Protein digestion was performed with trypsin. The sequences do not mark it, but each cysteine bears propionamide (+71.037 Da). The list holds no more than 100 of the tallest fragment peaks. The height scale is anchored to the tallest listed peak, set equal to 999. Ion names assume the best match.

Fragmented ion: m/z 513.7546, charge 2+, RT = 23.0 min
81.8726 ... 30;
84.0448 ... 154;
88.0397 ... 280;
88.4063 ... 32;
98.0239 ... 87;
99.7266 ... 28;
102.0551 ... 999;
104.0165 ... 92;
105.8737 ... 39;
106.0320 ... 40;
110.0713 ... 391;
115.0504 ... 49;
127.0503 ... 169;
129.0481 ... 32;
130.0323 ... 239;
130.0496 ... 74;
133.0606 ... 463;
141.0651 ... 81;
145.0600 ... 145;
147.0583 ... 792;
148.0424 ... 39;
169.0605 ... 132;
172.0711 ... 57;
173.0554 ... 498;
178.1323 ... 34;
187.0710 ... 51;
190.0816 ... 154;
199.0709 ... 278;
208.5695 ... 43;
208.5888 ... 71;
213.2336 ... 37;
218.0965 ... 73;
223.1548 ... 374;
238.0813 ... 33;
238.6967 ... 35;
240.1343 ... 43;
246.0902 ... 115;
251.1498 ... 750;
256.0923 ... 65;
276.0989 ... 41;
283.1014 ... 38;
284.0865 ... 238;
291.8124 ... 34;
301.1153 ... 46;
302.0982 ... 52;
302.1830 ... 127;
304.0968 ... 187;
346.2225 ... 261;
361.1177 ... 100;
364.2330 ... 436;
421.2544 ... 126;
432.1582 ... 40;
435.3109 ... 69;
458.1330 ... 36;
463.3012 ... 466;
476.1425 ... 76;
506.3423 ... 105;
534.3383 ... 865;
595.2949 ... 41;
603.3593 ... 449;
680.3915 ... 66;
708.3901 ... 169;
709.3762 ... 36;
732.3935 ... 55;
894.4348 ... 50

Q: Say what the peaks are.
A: y1 +N at 133.0606; y2 +G at 190.0816; b2 +HI at 251.1498; b3 +I at 364.2330; b4 +V at 463.3012; b5 +A at 534.3383; b6 +C at 708.3901; y1-H2O at 115.0504; y2-H2O at 172.0711; y2-NH3 at 173.0554; y3-H2O at 301.1153; y3-NH3 at 302.0982; y4-NH3 at 476.1425; b3-H2O at 346.2225; a2 at 223.1548; a5 at 506.3423; a6 at 680.3915; internal EG-H2O at 169.0605; internal EG at 187.0710; internal AC-CO at 218.0965; internal AC at 246.0902; internal CE-CO at 276.0989; internal CE at 304.0968; internal CEG at 361.1177; Imm-E-H2O at 84.0448; Imm-E at 102.0551; Imm-H at 110.0713

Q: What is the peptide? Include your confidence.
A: HIIVACEGN
Chance of being right: 99%

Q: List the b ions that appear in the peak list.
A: b2, b3, b4, b5 and b6.

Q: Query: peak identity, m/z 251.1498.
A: The peak at m/z 251.1498 belongs to b2, i.e. the first 2 residues (HI), charge 1+.

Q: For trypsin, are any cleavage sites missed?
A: No.

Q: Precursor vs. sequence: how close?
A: Computed m/z 513.7555, giving -1.7 ppm error.